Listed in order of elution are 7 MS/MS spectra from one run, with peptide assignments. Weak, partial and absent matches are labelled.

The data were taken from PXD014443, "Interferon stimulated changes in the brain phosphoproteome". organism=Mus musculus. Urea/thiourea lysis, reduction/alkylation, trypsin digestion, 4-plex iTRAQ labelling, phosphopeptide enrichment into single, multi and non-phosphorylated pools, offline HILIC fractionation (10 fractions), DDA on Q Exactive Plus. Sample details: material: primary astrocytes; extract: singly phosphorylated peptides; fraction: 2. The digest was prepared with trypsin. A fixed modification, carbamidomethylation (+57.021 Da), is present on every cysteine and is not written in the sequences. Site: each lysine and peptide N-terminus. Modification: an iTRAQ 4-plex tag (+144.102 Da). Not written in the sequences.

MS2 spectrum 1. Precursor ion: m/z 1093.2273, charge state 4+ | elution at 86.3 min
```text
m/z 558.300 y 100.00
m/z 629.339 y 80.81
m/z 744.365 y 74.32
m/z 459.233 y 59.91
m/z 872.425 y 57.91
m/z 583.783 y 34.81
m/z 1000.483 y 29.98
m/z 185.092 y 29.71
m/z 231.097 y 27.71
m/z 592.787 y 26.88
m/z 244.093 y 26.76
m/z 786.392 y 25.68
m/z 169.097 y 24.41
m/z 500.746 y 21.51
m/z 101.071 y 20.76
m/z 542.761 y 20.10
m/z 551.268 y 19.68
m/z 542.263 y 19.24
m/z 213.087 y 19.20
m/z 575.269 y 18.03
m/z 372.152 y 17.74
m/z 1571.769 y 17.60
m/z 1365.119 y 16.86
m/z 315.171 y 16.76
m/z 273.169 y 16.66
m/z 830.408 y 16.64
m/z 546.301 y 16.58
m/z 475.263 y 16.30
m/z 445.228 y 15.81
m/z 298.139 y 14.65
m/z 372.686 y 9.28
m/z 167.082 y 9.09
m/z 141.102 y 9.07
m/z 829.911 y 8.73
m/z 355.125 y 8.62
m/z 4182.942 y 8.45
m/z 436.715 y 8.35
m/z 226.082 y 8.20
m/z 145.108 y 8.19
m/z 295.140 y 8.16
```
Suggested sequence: QADVADQQTT(ph)ELPAENGETENQSPASEEEKEAKS(ph)D picked at isotope +2 - 0.40; QADVADQQT(ph)TELPAENGETENQSPASEEEKEAKS(ph)D picked at isotope +2 - 0.30; QADVADQQTTELPAENGETENQS(ph)PASEEEKEAKS(ph)D picked at isotope +2 - 0.10
Localization is not certain.
Measured neutral mass: 4368.880 Da (M+2 peak)
Annotation under the best match: 273.169 -> b1 | 459.233 -> b3 | 558.300 -> b4 | 629.339 -> b5 | 744.365 -> b6 | 872.425 -> b7 | 1000.483 -> b8 | 475.263 -> y3-H3PO4 | 546.301 -> y4-H3PO4 | 141.102 -> internal-PA-CO | 167.082 -> internal-SP-H2O | 169.097 -> internal-PA | 185.092 -> internal-SP | 213.087 -> internal-ET-H2O | 231.097 -> internal-ET | 244.093 -> internal-DQ | 298.139 -> internal-PAE | 372.152 -> internal-DQQ | 101.071 -> immonium Q | 145.108 -> tag ion

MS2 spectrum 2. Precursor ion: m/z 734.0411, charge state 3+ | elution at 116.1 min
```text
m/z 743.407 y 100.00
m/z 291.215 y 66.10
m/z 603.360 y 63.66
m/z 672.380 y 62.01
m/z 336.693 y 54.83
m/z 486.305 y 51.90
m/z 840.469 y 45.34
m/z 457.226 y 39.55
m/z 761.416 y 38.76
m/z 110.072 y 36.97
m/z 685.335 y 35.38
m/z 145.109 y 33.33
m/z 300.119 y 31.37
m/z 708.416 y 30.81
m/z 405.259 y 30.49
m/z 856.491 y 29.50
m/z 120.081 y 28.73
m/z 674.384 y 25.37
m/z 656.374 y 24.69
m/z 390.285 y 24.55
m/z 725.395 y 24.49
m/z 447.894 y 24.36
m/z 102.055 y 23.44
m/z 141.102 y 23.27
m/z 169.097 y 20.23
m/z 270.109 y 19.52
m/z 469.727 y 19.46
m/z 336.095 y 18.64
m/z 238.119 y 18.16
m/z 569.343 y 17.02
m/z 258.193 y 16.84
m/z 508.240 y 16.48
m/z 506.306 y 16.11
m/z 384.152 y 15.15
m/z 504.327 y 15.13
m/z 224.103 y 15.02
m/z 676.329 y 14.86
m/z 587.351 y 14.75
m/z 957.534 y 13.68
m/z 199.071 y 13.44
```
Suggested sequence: ILDTSSLTQSAPAS(ph)PTNK picked at isotope +1 - 0.99
Monoisotopic mass: 2198.1075 Da; Share of listed intensity explained: 65%; Bond coverage: 10 of 17; Protein's organism: Mus musculus; Measured neutral mass: 2199.101 Da (M+1 peak)
Annotation: 291.215 -> y1 | 405.259 -> y2 | 506.306 -> y3 | 603.360 -> y4 | 469.727 -> y7^2 | 258.193 -> b1 | 486.305 -> b3 | 587.351 -> b4 | 674.384 -> b5 | 761.416 -> b6 | 672.380 -> y5-H3PO4 | 336.693 -> y5-H3PO4^2 | 840.469 -> y7-H3PO4 | 569.343 -> b4-H2O | 656.374 -> b5-H2O | 743.407 -> b6-H2O | 856.491 -> b7-H2O | 957.534 -> b8-H2O | 141.102 -> internal-AP-CO | 169.097 -> internal-AP | 336.095 -> internal-PAS(ph) | 145.109 -> tag ion

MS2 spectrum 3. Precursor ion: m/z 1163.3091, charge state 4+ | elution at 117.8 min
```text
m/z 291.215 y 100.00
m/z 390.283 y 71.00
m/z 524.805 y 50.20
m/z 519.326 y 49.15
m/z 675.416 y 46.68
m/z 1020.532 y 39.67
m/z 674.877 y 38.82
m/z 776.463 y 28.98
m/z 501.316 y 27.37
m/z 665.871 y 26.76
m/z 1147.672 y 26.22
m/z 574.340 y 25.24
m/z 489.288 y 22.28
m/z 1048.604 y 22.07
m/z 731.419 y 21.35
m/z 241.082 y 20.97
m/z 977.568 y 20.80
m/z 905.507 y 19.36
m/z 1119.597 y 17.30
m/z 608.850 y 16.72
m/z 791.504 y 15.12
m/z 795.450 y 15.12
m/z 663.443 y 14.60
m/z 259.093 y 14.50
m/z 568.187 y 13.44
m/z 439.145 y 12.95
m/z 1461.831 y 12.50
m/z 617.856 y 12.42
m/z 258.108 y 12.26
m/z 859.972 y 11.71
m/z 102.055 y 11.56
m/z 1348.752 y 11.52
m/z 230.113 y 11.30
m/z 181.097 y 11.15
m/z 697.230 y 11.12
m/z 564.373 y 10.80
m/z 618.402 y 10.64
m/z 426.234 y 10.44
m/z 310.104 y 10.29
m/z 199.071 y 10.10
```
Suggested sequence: FKVQGEAVSNIQENTQT(ph)PTVQEESEEEEVDETGVEVK picked at isotope +2 - 0.50; FKVQGEAVSNIQENTQTPTVQEES(ph)EEEEVDETGVEVK picked at isotope +2 - 0.20; FKVQGEAVSNIQENTQTPT(ph)VQEESEEEEVDETGVEVK picked at isotope +2 - 0.10; FKVQGEAVSNIQENT(ph)QTPTVQEESEEEEVDETGVEVK picked at isotope +2 - 0.10
Localization is not certain.
Protein's organism: Mus musculus; Measured neutral mass: 4649.207 Da (M+2 peak)
Annotation under the best match: 291.215 -> y1 | 390.283 -> y2 | 519.326 -> y3 | 675.416 -> y5 | 776.463 -> y6 | 905.507 -> y7 | 1020.532 -> y8 | 1119.597 -> y9 | 564.373 -> b2 | 663.443 -> b3 | 791.504 -> b4 | 977.568 -> b6 | 489.288 -> b6^2 | 1048.604 -> b7 | 524.805 -> b7^2 | 1147.672 -> b8 | 574.340 -> b8^2 | 617.856 -> b9^2 | 1348.752 -> b10 | 674.877 -> b10^2 | 1461.831 -> b11 | 731.419 -> b11^2 | 795.450 -> b12^2 | 859.972 -> b13^2 | 501.316 -> y3-H2O | 608.850 -> b9-H2O^2 | 665.871 -> b10-H2O^2 | 230.113 -> internal-TQ | 241.082 -> internal-EE-H2O | 258.108 -> internal-QE | 259.093 -> internal-EE | 426.234 -> internal-PTVQ | 102.055 -> immonium E

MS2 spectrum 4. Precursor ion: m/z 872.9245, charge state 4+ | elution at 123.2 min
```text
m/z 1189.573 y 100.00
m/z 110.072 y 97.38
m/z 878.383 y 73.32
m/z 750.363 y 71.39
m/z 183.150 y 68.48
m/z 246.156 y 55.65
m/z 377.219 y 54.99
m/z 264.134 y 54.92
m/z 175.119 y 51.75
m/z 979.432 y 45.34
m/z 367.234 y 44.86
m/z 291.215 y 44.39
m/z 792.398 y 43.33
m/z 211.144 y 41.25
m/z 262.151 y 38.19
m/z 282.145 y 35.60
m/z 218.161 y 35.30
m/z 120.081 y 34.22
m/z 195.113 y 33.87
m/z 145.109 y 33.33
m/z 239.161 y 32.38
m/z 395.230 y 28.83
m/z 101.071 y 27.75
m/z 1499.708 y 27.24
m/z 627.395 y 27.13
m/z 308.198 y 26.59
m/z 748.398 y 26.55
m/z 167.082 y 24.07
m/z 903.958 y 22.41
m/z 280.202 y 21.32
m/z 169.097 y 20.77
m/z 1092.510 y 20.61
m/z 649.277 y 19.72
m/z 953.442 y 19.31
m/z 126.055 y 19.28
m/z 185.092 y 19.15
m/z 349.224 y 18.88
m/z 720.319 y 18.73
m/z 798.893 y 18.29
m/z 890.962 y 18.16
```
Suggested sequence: TPAS(ph)SSETARPSNSPPLPPSLPLTGTAEEESR picked at isotope +1 - 0.50; TPASS(ph)SETARPSNSPPLPPSLPLTGTAEEESR picked at isotope +1 - 0.25; TPASSS(ph)ETARPSNSPPLPPSLPLTGTAEEESR picked at isotope +1 - 0.10
Localization is not certain.
Protein's organism: Mus musculus; Measured neutral mass: 3487.669 Da (M+1 peak)
Annotation under the best match: 175.119 -> y1 | 262.151 -> y2 | 649.277 -> y5 | 720.319 -> y6 | 878.383 -> y8 | 979.432 -> y9 | 1092.510 -> y10 | 1189.573 -> y11 | 792.398 -> y15^2 | 246.156 -> b1 | 1499.708 -> b14-H3PO4 | 750.363 -> b14-H3PO4^2 | 798.893 -> b15-H3PO4^2 | 903.958 -> b17-H3PO4^2 | 218.161 -> a1 | 167.082 -> internal-PS-H2O | 169.097 -> internal-PA | 183.150 -> internal-PL-CO | 185.092 -> internal-PS | 195.113 -> internal-PP | 211.144 -> internal-PL | 264.134 -> internal-SPP-H2O | 282.145 -> internal-SPP | 308.198 -> internal-PPL | 395.230 -> internal-SPPL | 145.109 -> tag ion

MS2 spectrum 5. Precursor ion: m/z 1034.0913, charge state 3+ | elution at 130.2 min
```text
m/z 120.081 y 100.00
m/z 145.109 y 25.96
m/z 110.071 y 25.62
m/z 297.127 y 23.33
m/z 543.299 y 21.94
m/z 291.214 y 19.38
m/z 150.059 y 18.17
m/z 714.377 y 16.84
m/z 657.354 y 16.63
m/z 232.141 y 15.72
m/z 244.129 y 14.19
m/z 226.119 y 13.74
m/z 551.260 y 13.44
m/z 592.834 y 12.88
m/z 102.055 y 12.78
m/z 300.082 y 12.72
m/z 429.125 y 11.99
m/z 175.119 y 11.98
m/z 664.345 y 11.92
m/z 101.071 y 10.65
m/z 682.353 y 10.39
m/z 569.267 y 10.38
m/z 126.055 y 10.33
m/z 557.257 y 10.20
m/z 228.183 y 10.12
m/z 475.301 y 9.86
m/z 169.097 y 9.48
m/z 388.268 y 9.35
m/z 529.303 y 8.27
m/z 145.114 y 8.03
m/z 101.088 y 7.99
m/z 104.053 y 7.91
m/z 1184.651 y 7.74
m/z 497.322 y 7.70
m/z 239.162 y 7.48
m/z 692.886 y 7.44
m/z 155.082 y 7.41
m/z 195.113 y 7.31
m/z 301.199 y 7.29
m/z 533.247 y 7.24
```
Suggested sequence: SYSSLMKVENM(ox)SSNQDGNDS(ph)DEFM picked at isotope +1 - 0.35; SYSSLMKVENM(ox)SS(ph)NQDGNDSDEFM picked at isotope +1 - 0.25; SYSSLMKVENM(ox)S(ph)SNQDGNDSDEFM picked at isotope +1 - 0.20
Localization is not certain.
Protein's organism: Mus musculus; Measured neutral mass: 3099.252 Da (M+1 peak)
Annotation under the best match: 150.059 -> y1 | 297.127 -> y2 | 232.141 -> b1 | 569.267 -> b4 | 682.353 -> b5 | 543.299 -> b7^2 | 1184.651 -> b8 | 592.834 -> b8^2 | 657.354 -> b9^2 | 714.377 -> b10^2 | 551.260 -> b4-H2O | 664.345 -> b5-H2O | 101.071 -> immonium Q | 102.055 -> immonium E | 104.053 -> immonium M | 120.081 -> immonium F | 145.109 -> tag ion

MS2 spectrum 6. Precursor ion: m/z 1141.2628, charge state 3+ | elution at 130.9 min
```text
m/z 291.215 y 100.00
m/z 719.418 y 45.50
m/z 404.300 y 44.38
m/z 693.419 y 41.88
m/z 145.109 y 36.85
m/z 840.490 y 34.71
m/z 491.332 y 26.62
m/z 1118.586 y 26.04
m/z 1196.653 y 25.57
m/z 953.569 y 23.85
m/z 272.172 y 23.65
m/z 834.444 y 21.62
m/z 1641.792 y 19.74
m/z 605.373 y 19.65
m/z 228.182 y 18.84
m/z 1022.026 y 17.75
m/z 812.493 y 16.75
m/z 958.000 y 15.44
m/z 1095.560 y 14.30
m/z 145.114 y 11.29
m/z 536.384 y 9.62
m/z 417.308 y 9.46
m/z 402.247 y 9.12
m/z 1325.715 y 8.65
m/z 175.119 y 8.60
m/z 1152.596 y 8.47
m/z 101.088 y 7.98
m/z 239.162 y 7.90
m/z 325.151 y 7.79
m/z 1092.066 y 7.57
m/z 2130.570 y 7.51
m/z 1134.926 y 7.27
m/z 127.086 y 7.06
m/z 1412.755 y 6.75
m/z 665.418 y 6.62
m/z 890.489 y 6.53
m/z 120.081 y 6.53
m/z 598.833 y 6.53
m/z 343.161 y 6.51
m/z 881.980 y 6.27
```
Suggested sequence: KFEFIQDESGGDKEFLGNLDNNSLK picked at isotope +1 - 0.99
Monoisotopic mass: 3419.7696 Da; Share of listed intensity explained: 81%; Bond coverage: 16 of 24; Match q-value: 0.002; Protein's organism: Mus musculus; Measured neutral mass: 3420.767 Da (M+1 peak)
Annotation: 291.215 -> y1 | 404.300 -> y2 | 491.332 -> y3 | 605.373 -> y4 | 719.418 -> y5 | 834.444 -> y6 | 1118.586 -> y9 | 890.489 -> y13^2 | 417.308 -> b1 | 693.419 -> b3 | 840.490 -> b4 | 953.569 -> b5 | 1196.653 -> b7 | 598.833 -> b7^2 | 1325.715 -> b8 | 1641.792 -> b12 | 1022.026 -> b14^2 | 1095.560 -> b15^2 | 881.980 -> y13-NH3^2 | 536.384 -> a2 | 665.418 -> a3 | 812.493 -> a4 | 1134.926 -> precursor-H2O^3 | 343.161 -> internal-NLD | 402.247 -> internal-KE | 120.081 -> immonium F | 145.109 -> tag ion

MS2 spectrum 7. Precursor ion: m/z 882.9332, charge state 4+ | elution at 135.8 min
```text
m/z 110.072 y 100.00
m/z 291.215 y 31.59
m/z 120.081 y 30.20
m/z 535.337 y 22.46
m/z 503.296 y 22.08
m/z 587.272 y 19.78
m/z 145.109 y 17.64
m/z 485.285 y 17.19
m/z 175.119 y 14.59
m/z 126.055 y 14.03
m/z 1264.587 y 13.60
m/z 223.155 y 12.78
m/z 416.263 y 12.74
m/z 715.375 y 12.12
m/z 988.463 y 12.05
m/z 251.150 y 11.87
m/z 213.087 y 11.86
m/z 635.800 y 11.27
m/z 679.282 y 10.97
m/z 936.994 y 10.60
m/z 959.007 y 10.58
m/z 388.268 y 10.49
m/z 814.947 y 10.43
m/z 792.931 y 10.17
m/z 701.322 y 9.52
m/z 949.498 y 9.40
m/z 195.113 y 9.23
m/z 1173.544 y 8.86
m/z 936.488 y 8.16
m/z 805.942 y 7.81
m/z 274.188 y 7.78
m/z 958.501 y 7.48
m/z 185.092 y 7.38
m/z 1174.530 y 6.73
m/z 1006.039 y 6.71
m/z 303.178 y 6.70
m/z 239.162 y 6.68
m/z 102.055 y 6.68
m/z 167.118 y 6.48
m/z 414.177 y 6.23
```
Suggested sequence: ASLSPDASDFEHITADT(ph)PSRPLSATSNPFK picked at isotope +1 - 0.35; ASLSPDASDFEHITADTPSRPLS(ph)ATSNPFK picked at isotope +1 - 0.30; ASLSPDASDFEHITADTPS(ph)RPLSATSNPFK picked at isotope +1 - 0.20
Localization is not certain.
Protein's organism: Mus musculus; Measured neutral mass: 3527.704 Da (M+1 peak)
Annotation under the best match: 291.215 -> y1 | 535.337 -> y3 | 303.178 -> b2 | 416.263 -> b3 | 503.296 -> b4 | 715.375 -> b6 | 988.463 -> b9 | 1264.587 -> b11 | 701.322 -> b12^2 | 274.188 -> y1-NH3 | 814.947 -> y14-H3PO4^2 | 958.501 -> y17-H3PO4^2 | 485.285 -> b4-H2O | 388.268 -> a3 | 185.092 -> internal-SP | 213.087 -> internal-PD | 223.155 -> internal-HI-CO | 251.150 -> internal-HI | 414.177 -> internal-FEH | 102.055 -> immonium E | 110.072 -> immonium H | 120.081 -> immonium F | 145.109 -> tag ion | 959.007 -> y17-H3PO4^2 13C